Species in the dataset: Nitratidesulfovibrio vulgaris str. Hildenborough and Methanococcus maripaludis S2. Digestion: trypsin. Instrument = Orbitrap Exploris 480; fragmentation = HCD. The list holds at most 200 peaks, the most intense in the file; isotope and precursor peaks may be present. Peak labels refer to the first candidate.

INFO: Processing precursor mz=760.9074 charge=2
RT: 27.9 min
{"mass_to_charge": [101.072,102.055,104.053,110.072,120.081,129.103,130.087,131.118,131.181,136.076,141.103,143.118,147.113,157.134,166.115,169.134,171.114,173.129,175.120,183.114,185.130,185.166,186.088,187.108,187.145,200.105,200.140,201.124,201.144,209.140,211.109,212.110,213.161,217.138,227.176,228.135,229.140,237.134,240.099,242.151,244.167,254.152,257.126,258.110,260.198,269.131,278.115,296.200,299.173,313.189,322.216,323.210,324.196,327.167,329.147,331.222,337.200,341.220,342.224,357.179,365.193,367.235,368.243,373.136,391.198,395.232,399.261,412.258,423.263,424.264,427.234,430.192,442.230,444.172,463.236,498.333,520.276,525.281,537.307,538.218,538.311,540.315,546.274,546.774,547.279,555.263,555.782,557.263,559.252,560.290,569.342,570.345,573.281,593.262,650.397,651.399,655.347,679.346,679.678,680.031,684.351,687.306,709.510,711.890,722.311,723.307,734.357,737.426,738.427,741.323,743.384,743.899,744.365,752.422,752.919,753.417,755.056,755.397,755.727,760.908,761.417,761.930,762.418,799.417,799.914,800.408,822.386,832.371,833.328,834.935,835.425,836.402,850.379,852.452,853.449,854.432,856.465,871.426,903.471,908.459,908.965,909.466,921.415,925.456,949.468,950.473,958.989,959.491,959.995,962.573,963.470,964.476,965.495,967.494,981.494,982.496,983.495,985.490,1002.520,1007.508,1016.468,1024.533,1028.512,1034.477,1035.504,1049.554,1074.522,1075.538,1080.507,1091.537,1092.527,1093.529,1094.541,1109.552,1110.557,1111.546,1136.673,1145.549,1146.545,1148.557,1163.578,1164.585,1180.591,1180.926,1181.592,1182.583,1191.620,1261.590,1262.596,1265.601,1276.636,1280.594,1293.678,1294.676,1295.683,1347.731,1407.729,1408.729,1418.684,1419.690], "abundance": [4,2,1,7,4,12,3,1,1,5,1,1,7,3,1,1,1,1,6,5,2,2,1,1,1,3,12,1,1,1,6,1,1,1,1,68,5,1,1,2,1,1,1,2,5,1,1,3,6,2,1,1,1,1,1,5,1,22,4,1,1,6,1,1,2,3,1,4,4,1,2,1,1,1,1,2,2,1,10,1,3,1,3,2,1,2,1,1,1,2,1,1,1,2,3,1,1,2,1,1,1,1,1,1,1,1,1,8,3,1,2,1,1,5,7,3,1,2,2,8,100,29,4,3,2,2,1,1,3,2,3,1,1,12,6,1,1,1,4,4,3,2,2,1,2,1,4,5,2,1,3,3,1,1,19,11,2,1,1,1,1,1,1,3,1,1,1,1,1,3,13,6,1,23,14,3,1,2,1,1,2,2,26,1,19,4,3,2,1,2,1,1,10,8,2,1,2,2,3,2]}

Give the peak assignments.
147.113 (y1 +K), 260.198 (y2 +I), 423.263 (y3 +Y), 537.307 (y4 +N), 650.397 (y5 +I), 737.426 (y6 +S), 852.452 (y7 +D), 981.494 (y8 +E), 1109.552 (y9 +Q), 1180.591 (y10 +A), 1293.678 (y11 +L), 1407.729 (y12 +N), 228.135 (b2 +IN), 341.220 (b3 +L), 412.258 (b4 +A), 540.315 (b5 +Q), 871.426 (b8 +EDS), 129.103 (y1-H2O), 130.087 (y1-NH3), 520.276 (y4-NH3), 835.425 (y7-NH3), 964.476 (y8-NH3), 1091.537 (y9-H2O), 1092.527 (y9-NH3), 546.274 (y9-H2O 2+), 1276.636 (y11-NH3), 211.109 (b2-NH3), 323.210 (b3-H2O), 324.196 (b3-NH3), 395.232 (b4-NH3), 200.140 (a2), 760.908 (precursor 2+), 157.134 (internal-LA-CO), 173.129 (internal-SI-CO), 183.114 (internal-SI-H2O), 185.130 (internal-LA), 200.105 (internal-AQ), 201.124 (internal-SI), 240.099 (internal-QE-H2O), 258.110 (internal-QE), 278.115 (internal-NY), 299.173 (internal-NLA), 313.189 (internal-LAQ), 329.147 (internal-AQE), 373.136 (internal-QED), 391.198 (internal-INY), 427.234 (internal-NLAQ), 430.192 (internal-DSIN), 442.230 (internal-LAQE), 444.172 (internal-AQED), 101.072 (Imm-Q), 102.055 (Imm-E), 136.076 (Imm-Y), 201.144 (a2 M+1), 212.110 (b2-NH3 M+1), 229.140 (b2 M+1), 342.224 (b3 M+1), 424.264 (y3 M+1), 538.311 (y4 M+1), 546.774 (y9-H2O 2+ M+1), 547.279 (y9-H2O 2+ M+2), 651.399 (y5 M+1), 738.427 (y6 M+1), 853.449 (y7 M+1), 982.496 (y8 M+1), 983.495 (y8 M+2), 1093.529 (y9-NH3 M+1), 1094.541 (y9-NH3 M+2), 1110.557 (y9 M+1), 1181.592 (y10 M+1), 1294.676 (y11 M+1), 1295.683 (y11 M+2), 1408.729 (y12 M+1)

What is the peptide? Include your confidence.
INLAQEDSINYIK 0.99

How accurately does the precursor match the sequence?
Compared with the calculated m/z (760.9014), the error amounts to +7.9 ppm.

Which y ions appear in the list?
y1, y2, y3, y4, y5, y6, y7, y8, y9, y10, y11 and y12.